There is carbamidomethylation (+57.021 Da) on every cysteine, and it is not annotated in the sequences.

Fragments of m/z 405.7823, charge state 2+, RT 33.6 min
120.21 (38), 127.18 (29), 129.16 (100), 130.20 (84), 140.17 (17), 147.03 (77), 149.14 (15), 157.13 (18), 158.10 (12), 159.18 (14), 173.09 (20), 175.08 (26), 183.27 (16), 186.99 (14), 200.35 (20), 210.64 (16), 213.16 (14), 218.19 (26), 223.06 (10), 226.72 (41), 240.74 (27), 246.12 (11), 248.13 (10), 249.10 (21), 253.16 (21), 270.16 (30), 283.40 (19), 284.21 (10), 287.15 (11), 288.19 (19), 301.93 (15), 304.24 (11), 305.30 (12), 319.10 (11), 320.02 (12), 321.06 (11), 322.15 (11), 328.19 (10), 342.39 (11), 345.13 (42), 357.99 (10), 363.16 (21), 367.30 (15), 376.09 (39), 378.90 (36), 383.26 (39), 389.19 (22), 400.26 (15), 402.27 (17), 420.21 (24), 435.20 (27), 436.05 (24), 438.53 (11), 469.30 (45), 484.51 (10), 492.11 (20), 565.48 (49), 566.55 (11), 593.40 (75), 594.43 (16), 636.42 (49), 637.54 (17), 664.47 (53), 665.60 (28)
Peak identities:
147.03	y1
218.19	y2
270.16	b2
383.26	b3
593.40	b5
664.47	b6
129.16	y1-H2O
253.16	b2-NH3
594.43	b5 isotope
665.60	b6 isotope
Candidate: LRLPLAK - near certain
PTMs: none; Molecular formula: C38H71N11O8; Theoretical neutral mass: 809.5487 Da; Mass error: +1.6 ppm; Protein: Indole-3-glycerol phosphate synthase (trpC, A0AAX3WE49); Position in protein: 39-45; Taxon: Methylorubrum extorquens; Observed mass: 809.550 Da

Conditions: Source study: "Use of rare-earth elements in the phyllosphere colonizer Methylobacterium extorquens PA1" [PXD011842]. The biological material was derived from Methylorubrum extorquens PA1. Recorded for this sample: strain: PA1; material: bacterial cells. Proteins were subjected to digestion with trypsin. Which instrument and fragmentation? Orbitrap Fusion and HCD. Low-resolution MS/MS; allow 0.5 m/z on fragment masses.